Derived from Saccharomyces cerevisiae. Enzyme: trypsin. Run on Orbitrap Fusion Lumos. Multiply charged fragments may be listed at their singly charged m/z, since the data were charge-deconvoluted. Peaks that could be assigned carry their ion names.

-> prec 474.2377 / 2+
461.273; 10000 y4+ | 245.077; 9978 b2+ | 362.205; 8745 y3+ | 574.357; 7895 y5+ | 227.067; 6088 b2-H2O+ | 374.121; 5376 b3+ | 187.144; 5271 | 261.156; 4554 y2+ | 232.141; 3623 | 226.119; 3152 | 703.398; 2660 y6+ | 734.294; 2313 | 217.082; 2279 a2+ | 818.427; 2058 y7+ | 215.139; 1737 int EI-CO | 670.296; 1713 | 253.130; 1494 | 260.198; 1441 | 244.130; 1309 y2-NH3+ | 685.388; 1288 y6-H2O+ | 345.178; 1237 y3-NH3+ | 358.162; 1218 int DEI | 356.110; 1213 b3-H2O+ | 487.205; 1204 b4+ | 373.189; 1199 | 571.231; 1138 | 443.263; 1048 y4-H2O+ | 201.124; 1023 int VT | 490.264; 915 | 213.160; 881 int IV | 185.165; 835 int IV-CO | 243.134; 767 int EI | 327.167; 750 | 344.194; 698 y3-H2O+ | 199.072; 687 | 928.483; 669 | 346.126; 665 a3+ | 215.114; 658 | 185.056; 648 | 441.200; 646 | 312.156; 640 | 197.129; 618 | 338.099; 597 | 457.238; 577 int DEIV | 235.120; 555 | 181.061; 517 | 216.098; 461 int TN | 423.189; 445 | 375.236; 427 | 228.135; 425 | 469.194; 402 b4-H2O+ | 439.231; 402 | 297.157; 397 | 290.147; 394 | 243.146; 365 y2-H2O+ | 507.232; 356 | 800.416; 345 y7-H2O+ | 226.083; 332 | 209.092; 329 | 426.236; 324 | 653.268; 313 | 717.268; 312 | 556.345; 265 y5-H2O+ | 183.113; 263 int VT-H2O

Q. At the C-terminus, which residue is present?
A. The residue is lysine (K).

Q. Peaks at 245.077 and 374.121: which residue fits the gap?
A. The two peaks differ by 129.044; this matches glutamate (E), residue mass 129.043.

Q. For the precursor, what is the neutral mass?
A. Neutral mass = 2 × (m/z − 1.00728) = 946.461 Da.

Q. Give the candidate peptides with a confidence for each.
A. [Acetyl]-SDEIVTNK
Confidence: 0.99

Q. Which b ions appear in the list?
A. b2, b3 and b4.